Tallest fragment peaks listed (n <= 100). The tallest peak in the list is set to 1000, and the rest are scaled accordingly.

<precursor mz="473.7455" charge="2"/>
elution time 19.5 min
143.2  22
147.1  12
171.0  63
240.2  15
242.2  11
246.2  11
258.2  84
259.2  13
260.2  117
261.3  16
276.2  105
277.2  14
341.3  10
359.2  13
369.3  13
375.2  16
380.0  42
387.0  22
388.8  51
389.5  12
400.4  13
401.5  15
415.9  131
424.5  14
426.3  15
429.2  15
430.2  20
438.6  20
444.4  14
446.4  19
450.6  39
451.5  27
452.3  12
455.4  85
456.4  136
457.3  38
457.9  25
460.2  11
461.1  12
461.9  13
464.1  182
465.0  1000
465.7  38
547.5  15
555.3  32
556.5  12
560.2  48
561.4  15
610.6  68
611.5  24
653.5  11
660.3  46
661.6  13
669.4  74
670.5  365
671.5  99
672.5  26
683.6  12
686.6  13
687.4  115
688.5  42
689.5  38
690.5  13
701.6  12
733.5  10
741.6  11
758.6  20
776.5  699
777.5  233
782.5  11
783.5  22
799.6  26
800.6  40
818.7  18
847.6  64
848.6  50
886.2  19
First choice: VASENADIK
Reliability: confident, 99%
Formula: C39H67N11O16 | Calculated monoisotopic mass: 945.4767 Da | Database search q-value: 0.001 | Neutral mass: 945.476 Da | Termini: one end was not made by the enzyme | Order taken from the database: N5-D7
Peak annotations: 143.2 -> a2 | 171.0 -> b2 | 258.2 -> b3 | 260.2 -> y2 | 388.8 -> y7^2 | 465.0 -> precursor-18^2 | 555.3 -> b6-17 | 556.5 -> b6-17 13C | 560.2 -> y5 | 561.4 -> y5 13C | 669.4 -> b7-18 | 670.5 -> b7-17 | 671.5 -> b7-17 13C | 687.4 -> b7 | 688.5 -> b7 13C | 776.5 -> y7 | 777.5 -> y7 13C | 783.5 -> b8-17 | 800.6 -> b8 | 847.6 -> y8

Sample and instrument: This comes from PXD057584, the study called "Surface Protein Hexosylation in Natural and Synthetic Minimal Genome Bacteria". Organisms in this study: Mycoplasmoides genitalium G37 and Mycoplasma mycoides subsp. capri str. GM12. Recorded for this sample: strain: JCVI-Syn3A; material: membrane-enriched cell fraction; genotype: synthetic minimal genome; medium: SP4 medium with 3 mg/mL maltose; time: stationary phase; extract: trypsin/Lys-C digest, C18 cleanup. Digestion was done with trypsin. Instrument | LTQ Orbitrap Velos Pro. Expect fragment mass errors of up to 0.5 m/z.